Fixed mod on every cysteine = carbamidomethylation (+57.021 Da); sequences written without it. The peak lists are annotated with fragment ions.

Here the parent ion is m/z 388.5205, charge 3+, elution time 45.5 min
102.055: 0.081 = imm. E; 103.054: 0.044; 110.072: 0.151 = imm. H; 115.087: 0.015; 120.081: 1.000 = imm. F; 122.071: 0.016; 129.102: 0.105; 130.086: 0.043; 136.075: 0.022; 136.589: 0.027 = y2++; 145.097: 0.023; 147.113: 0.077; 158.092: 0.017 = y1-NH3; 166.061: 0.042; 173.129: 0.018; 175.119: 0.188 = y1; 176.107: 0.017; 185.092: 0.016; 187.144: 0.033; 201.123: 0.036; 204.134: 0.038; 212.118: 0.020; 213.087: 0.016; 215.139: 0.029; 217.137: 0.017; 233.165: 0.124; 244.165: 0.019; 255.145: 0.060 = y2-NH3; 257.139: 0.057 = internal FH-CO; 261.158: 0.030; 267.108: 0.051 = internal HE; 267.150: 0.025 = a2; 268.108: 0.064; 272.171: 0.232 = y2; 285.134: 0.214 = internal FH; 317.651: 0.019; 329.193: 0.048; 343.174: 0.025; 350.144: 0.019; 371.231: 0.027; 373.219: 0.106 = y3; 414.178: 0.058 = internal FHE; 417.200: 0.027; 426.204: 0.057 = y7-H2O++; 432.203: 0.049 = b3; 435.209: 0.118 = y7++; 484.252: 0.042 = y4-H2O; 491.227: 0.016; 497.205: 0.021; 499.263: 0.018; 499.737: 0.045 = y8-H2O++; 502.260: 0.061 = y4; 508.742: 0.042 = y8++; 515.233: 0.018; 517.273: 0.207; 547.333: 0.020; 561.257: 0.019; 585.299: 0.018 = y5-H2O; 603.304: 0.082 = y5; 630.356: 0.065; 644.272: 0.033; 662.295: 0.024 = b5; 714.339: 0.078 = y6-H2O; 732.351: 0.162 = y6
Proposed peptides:
1) FFHETETPR, 0.99
Mass error: -0.9 ppm
Matched intensity: 68%
Bond coverage: 8 of 8
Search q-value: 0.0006
Protein: NADH dehydrogenase [ubiquinone] 1 alpha subcomplex subunit 6 (Ndufa6, Q9CQZ5)
Order not shown by the fragments: none

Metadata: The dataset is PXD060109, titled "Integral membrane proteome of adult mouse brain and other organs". Origin (species): Mus musculus. The sample: genotype: wild type; material: skeletal muscle; extract: integral membrane fraction (carbonate-extracted); time: adult. Digested with trypsin.